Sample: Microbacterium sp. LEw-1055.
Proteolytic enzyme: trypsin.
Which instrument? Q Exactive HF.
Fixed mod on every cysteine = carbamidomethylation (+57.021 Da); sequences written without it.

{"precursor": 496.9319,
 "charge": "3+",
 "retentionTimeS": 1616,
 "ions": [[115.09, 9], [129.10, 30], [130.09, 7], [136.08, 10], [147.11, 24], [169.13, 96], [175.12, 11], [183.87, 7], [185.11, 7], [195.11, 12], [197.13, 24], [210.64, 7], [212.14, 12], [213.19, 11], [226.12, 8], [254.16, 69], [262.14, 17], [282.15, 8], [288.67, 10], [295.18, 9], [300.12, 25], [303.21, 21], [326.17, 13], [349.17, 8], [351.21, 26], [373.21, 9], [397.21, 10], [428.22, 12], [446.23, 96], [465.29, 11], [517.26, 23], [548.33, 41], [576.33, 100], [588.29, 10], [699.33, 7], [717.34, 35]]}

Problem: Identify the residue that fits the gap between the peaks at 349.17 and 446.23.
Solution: Measured gap 97.06 versus residue mass 97.05: a match to proline (P).

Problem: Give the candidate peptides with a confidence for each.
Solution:
1) PRPPQPVEAAPSDK (very high, 99%)

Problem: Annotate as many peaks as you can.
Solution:
y1-H2O: 129.10
y1-NH3: 130.09
y1: 147.11
internal-PV-CO: 169.13
internal-PP: 195.11
internal-PV: 197.13
internal-PQ: 226.12
b2: 254.16
y2: 262.14
b5 2+: 288.67
internal-PSD: 300.12
internal-PVE: 326.17
y3: 349.17
b3: 351.21
internal-PVEA: 397.21
y4-H2O: 428.22
y4: 446.23
y5: 517.26
a5: 548.33
b5: 576.33
y6: 588.29
y7-H2O: 699.33
y7: 717.34

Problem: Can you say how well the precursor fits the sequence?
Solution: The mass error is +0.4 ppm, as the calculated m/z is 496.9317.

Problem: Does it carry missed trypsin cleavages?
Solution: No.

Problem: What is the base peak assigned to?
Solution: At m/z 576.33: b5, corresponding to the first 5 residues (PRPPQ), charge 1+.

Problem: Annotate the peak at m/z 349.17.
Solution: m/z 349.17 represents y3, namely the last 3 residues (SDK), charge 1+.